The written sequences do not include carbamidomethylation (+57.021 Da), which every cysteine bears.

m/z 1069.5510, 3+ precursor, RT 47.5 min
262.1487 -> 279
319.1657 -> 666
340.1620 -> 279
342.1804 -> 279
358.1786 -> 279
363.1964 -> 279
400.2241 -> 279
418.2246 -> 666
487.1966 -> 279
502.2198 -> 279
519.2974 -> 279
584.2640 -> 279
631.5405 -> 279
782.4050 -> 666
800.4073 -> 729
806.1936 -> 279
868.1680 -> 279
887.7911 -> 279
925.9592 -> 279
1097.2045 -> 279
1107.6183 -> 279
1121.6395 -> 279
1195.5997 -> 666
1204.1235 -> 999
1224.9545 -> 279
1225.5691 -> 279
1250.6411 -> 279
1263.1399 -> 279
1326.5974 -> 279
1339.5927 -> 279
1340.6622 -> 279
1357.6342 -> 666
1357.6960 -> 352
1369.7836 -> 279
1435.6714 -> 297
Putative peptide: TLESGNVVPGGGAVEAALNIYLENFATTVGSR
P(correct): 0.60
Alternative assignments: anything else 0.40
Assigned peaks:
1204.1235 y24 2+
800.4073 b8
782.4050 b8-H2O
1195.5997 y24-NH3 2+
1357.6960 y12
262.1487 y2
340.1620 int. PGGGA
400.2241 y4-H2O
519.2974 y5
584.2640 b6-H2O
1340.6622 y12-NH3

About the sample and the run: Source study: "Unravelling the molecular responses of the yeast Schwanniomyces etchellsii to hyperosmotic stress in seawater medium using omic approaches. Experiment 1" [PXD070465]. Conditions of this sample: organism: Schwanniomyces etchellsii; strain: CECT 11406; material: yeast cells. The peptides come from proteins digested with trypsin. The instrument in this experiment was TripleTOF 6600+.